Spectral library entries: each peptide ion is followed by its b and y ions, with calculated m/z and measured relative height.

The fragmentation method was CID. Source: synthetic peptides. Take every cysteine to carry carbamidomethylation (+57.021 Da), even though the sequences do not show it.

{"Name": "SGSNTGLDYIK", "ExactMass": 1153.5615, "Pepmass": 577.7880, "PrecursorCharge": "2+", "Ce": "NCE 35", "m_z": [232.093, 260.197, 326.189, 346.136, 354.700, 405.224, 423.260, 447.183, 462.245, 504.205, 505.761, 534.272, 538.287, 617.289, 651.371, 708.393, 732.316, 809.440, 895.379, 923.483, 1008.463, 1010.515, 1067.537], "abundance": [5, 7, 1, 7, 1, 1, 21, 18, 2, 2, 20, 3, 33, 5, 15, 100, 10, 44, 5, 23, 17, 10, 1], "label": ["b3", "y2", "y5 2+", "b4", "y6 2+", "y7 2+", "y3", "b5", "y8 2+", "b6", "y9 2+", "y10 2+", "y4", "b7", "y5", "y6", "b8", "y7", "b9", "y8", "b10", "y9", "y10"]}

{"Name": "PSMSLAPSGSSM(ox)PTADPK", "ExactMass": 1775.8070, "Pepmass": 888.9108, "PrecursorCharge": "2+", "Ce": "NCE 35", "m_z": [316.133, 359.193, 403.165, 430.230, 475.218, 503.729, 516.249, 531.277, 547.245, 587.286, 595.772, 628.330, 631.290, 684.339, 731.348, 771.371, 775.365, 828.392, 840.384, 862.398, 915.424, 949.430, 1002.456, 1006.451, 1093.483, 1149.491, 1190.536, 1246.544, 1261.573, 1347.592, 1374.657, 1418.629, 1461.689, 1533.656, 1592.729, 1630.709, 1679.761], "abundance": [2, 6, 6, 2, 1, 2, 7, 2, 2, 22, 6, 24, 2, 6, 16, 5, 11, 5, 4, 17, 4, 4, 9, 3, 12, 14, 72, 22, 15, 1, 2, 6, 1, 100, 1, 1, 1], "label": ["b3", "y3", "b4", "y4", "y9 2+", "y10 2+", "b5", "y5", "y11 2+", "b6", "y12 2+", "y6", "y13 2+", "b7", "y15 2+", "b8", "y7", "b9", "y17 2+", "y8", "b10", "y9", "b11", "y10", "y11", "b12", "y12", "b13", "y13", "b14", "y14", "b15", "y15", "b16", "y16", "b17", "y17"]}

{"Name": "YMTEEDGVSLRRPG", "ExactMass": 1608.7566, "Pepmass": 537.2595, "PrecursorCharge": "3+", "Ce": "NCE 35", "m_z": [173.092, 243.151, 295.111, 299.693, 343.209, 392.743, 396.159, 421.254, 478.767, 525.201, 543.289, 598.378, 607.810, 641.293, 654.244, 658.334, 719.343, 723.854, 769.271, 784.479, 826.292, 841.500, 925.361, 956.527, 1085.570], "abundance": [1, 1, 8, 1, 1, 1, 2, 7, 3, 6, 4, 1, 10, 1, 1, 100, 1, 6, 1, 1, 1, 1, 1, 1, 1], "label": ["y2", "y4 2+", "b2", "y5 2+", "y6 2+", "y7 2+", "b3", "y8 2+", "y9 2+", "b4", "y10 2+", "y5", "y11 2+", "b11 2+", "b5", "y12 2+", "b12 2+", "y13 2+", "b6", "y7", "b7", "y8", "b8", "y9", "y10"]}

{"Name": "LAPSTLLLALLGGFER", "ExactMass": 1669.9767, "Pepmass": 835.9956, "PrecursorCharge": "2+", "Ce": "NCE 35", "m_z": [304.162, 451.230, 508.251, 565.273, 583.345, 601.369, 678.357, 696.429, 743.935, 791.441, 809.513, 862.478, 880.550, 975.562, 993.634, 1088.646, 1106.718, 1163.740, 1201.730, 1220.761, 1302.778, 1496.872], "abundance": [2, 3, 29, 100, 3, 1, 28, 8, 17, 19, 7, 12, 15, 13, 21, 9, 46, 30, 2, 6, 2, 2], "label": ["y2", "y3", "y4", "y5", "b6", "y11 2+", "y6", "b7", "y14 2+", "y7", "b8", "y8", "b9", "y9", "b10", "y10", "b11", "b12", "y11", "b13", "y12", "b15"]}

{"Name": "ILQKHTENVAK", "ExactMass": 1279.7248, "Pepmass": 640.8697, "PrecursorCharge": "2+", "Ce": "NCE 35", "m_z": [218.150, 227.175, 317.218, 355.234, 399.709, 425.743, 431.261, 463.756, 482.764, 483.329, 527.786, 532.298, 560.304, 567.817, 584.328, 620.388, 661.352, 721.436, 798.410, 850.478, 926.505, 964.521, 1054.564, 1063.589, 1134.627], "abundance": [6, 7, 3, 21, 7, 1, 16, 3, 2, 9, 18, 10, 8, 25, 22, 2, 21, 6, 100, 9, 27, 3, 11, 15, 12], "label": ["y2", "b2", "y3", "b3", "y7 2+", "b7 2+", "y4", "y8 2+", "b8 2+", "b4", "y9 2+", "b9 2+", "y5", "b10 2+", "y10 2+", "b5", "y6", "b6", "y7", "b7", "y8", "b8", "y9", "b9", "b10"]}

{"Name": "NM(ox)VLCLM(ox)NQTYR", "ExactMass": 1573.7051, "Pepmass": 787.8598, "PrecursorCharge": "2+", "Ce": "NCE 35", "m_z": [262.086, 338.182, 361.154, 439.230, 471.229, 474.238, 551.244, 567.289, 607.786, 634.269, 657.321, 681.331, 730.838, 747.353, 828.367, 894.388, 941.451, 1008.431, 1101.482, 1136.490, 1214.566, 1237.537, 1313.634, 1400.601], "abundance": [19, 10, 33, 29, 1, 20, 4, 12, 2, 9, 7, 28, 9, 23, 37, 12, 43, 6, 100, 16, 65, 8, 35, 9], "label": ["b2", "y2", "b3", "y3", "y7 2+", "b4", "y8 2+", "y4", "y9 2+", "b5", "y10 2+", "y5", "y11 2+", "b6", "y6", "b7", "y7", "b8", "y8", "b9", "y9", "b10", "y10", "b11"]}

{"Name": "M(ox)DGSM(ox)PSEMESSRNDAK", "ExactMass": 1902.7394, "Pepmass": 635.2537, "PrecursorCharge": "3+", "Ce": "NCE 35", "m_z": [218.150, 224.114, 263.070, 302.164, 320.091, 333.177, 345.680, 389.196, 407.123, 447.220, 519.238, 554.159, 583.759, 603.321, 627.275, 675.801, 729.271, 738.243, 749.319, 777.385, 786.292, 792.835, 821.346, 843.806, 867.286, 878.859, 879.324, 906.428, 998.326, 1037.468, 1127.369, 1166.511, 1214.401, 1350.595], "abundance": [12, 1, 10, 1, 2, 1, 1, 7, 6, 1, 7, 9, 5, 46, 45, 79, 5, 2, 49, 3, 4, 34, 100, 43, 2, 38, 38, 1, 1, 2, 1, 1, 1, 1], "label": ["y2", "y4 2+", "b2", "y5 2+", "b3", "y3", "y6 2+", "y7 2+", "b4", "y4", "y9 2+", "b5", "y10 2+", "y5", "y11 2+", "y12 2+", "b13 2+", "b7", "y13 2+", "y7", "b14 2+", "y14 2+", "y15 2+", "b15 2+", "b8", "y16 2+", "b16 2+", "y8", "b9", "y9", "b10", "y10", "b11", "y12"]}

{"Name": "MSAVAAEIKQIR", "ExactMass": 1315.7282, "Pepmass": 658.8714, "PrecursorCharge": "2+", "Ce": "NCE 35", "m_z": [219.080, 288.203, 290.117, 389.185, 393.745, 416.262, 429.264, 451.244, 460.222, 464.782, 514.317, 515.273, 531.260, 544.357, 549.835, 593.351, 773.386, 786.483, 857.520, 901.481, 928.557, 1027.626, 1029.540, 1098.663, 1142.624, 1185.695], "abundance": [2, 7, 15, 7, 1, 31, 5, 1, 6, 22, 18, 12, 5, 40, 35, 14, 9, 49, 82, 3, 100, 9, 6, 4, 8, 3], "label": ["b2", "y2", "b3", "b4", "y6 2+", "y3", "y7 2+", "b9 2+", "b5", "y8 2+", "y9 2+", "b10 2+", "b6", "y4", "y10 2+", "y11 2+", "b8", "y6", "y7", "b9", "y8", "y9", "b10", "y10", "b11", "y11"]}

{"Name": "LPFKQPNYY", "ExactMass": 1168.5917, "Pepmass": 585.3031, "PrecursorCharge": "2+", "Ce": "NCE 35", "m_z": [182.081, 211.144, 345.145, 356.213, 358.213, 413.235, 459.187, 486.307, 494.766, 528.761, 556.240, 614.366, 684.299, 711.419, 812.394, 825.462, 959.462, 988.525, 1056.515], "abundance": [4, 4, 7, 1, 5, 1, 1, 27, 58, 100, 16, 9, 3, 1, 9, 10, 20, 5, 3], "label": ["y1", "b2", "y2", "b6 2+", "b3", "b7 2+", "y3", "b4", "b8 2+", "y8 2+", "y4", "b5", "y5", "b6", "y6", "b7", "y7", "b8", "y8"]}

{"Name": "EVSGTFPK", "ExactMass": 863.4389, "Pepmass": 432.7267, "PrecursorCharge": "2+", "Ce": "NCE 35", "m_z": [147.113, 229.118, 244.166, 275.155, 316.150, 318.671, 373.172, 391.234, 474.219, 492.282, 549.303, 621.288, 636.335, 718.341, 735.404], "abundance": [2, 7, 25, 1, 1, 50, 1, 100, 1, 7, 29, 1, 43, 1, 1], "label": ["y1", "b2", "y2", "y5 2+", "b3", "y6 2+", "b4", "y3", "b5", "y4", "y5", "b6", "y6", "b7", "y7"]}